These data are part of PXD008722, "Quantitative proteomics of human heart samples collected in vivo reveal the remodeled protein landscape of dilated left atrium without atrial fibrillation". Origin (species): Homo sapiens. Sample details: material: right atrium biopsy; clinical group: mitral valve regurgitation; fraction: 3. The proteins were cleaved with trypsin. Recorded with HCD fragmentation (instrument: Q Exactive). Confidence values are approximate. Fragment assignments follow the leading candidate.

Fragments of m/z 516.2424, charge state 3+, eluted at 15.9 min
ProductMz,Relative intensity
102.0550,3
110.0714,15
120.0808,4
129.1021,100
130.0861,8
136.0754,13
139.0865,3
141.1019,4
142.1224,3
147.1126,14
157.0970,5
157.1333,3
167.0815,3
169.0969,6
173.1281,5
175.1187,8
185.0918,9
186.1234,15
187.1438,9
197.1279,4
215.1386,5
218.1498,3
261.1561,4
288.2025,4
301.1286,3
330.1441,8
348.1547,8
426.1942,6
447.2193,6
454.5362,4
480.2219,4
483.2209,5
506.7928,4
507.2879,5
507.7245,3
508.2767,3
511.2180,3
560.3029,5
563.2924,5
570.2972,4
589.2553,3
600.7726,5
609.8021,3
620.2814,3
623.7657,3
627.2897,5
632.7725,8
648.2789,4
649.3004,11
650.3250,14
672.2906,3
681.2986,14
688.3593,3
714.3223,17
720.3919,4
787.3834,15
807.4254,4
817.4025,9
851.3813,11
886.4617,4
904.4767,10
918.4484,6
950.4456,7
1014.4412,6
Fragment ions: 175.1187 is y1, 480.2219 is y4, 627.2897 is y5, 714.3223 is y6, 851.3813 is y7, 426.1942 is y7^2+, 1014.4412 is y8, 507.7245 is y8^2+, 589.2553 is y9^2+, 632.7725 is y10^2+, 681.2986 is y11^2+, 454.5362 is y11^3+, 186.1234 is b2, 563.2924 is y5-CH4SO, 650.3250 is y6-CH4SO, 787.3834 is y7-CH4SO, 950.4456 is y8-CH4SO, 600.7726 is y10-CH4SO^2+, 623.7657 is y10-H2O^2+, 649.3004 is y11-CH4SO^2+, 672.2906 is y11-H2O^2+, 169.0969 is b2-NH3, 330.1441 is internal PSY-H2O, 348.1547 is internal PSY, 511.2180 is internal PSYY, 648.2789 is internal PSYYH, 110.0714 is immonium H, 120.0808 is immonium F, 136.0754 is immonium Y
Proposed peptides: {"GKPSYYHSFGM[+15.9949]TR": "high, 99%"}
Theoretical neutral mass: 1545.7034 Da | Precursor mass error: +1.2 ppm | Bond coverage: 9 of 12 | Source protein: Carotenoid-cleaving dioxygenase, mitochondrial (BCO2, Q9BYV7) | Residues: 280-292 | Taxon: Homo sapiens | Order not shown by the fragments: G1-K2, G10-T12